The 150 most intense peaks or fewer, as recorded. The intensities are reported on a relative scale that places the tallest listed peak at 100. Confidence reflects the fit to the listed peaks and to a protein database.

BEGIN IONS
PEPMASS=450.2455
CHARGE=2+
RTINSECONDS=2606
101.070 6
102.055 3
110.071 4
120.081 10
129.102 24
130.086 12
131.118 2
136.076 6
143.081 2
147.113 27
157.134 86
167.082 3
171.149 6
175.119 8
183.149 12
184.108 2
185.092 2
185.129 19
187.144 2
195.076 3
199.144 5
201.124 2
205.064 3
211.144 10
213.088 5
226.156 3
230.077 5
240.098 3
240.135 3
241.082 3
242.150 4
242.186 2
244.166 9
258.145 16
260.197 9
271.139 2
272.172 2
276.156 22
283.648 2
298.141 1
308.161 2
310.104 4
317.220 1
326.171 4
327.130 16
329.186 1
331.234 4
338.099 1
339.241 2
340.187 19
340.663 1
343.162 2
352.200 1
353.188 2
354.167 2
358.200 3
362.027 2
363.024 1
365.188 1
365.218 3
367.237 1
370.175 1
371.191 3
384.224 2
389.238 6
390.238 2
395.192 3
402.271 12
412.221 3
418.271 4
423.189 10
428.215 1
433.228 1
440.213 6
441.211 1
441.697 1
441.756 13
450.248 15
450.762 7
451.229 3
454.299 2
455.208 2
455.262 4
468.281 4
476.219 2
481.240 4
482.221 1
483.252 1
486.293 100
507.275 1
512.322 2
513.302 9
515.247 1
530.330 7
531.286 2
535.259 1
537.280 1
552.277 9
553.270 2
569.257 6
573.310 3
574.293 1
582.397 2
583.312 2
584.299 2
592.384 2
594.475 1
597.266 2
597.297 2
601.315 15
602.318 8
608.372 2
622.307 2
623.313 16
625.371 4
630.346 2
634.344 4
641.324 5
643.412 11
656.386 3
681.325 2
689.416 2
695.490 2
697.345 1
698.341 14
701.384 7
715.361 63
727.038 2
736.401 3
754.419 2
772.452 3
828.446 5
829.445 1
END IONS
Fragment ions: 147.113 [y1], 276.156 [y2], 389.238 [y3], 486.293 [y4], 601.315 [y5], 715.361 [y6], 828.446 [y7], 185.129 [b2], 129.102 [y1-H2O], 130.086 [y1-NH3], 258.145 [y2-H2O], 468.281 [y4-H2O], 583.312 [y5-H2O], 697.345 [y6-H2O], 698.341 [y6-NH3], 157.134 [a2], 450.248 [precursor^2], 183.149 [int PI-CO], 185.092 [int DP-CO], 211.144 [int PI], 213.088 [int DP], 230.077 [int ND], 326.171 [int DPI], 327.130 [int NDP], 340.187 [int PIE], 343.162 [int LND], 440.213 [int LNDP], 102.055 [immonium E], 390.238 [y3 isotope], 602.318 [y5 isotope], 829.445 [y7 isotope]
Suggested sequence: ALNDPIEK
Probability: 99%
Mods: none | Calculated monoisotopic mass: 898.4760 Da | Mass error: +0.5 ppm | Intensity explained: 60% | Bond coverage: 7 of 7 | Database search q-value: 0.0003 | Neutral mass: 898.476 Da
Apparently also in the isolation window: QELQAALK [z=2] - 260.197 [y2], 331.234 [y3], 371.191 [b3], 402.271 [y4], 530.330 [y5], 641.324 [b6], 643.412 [y6], 772.452 [y7]

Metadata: Sample details: organism: Cuerna striata; material: spermatostyles (pooled from several males); extract: SDS-PAGE gel slice, in-gel tryptic digest; fraction: gel slice 2. Digestion was done with trypsin. Measured on Orbitrap Fusion Lumos.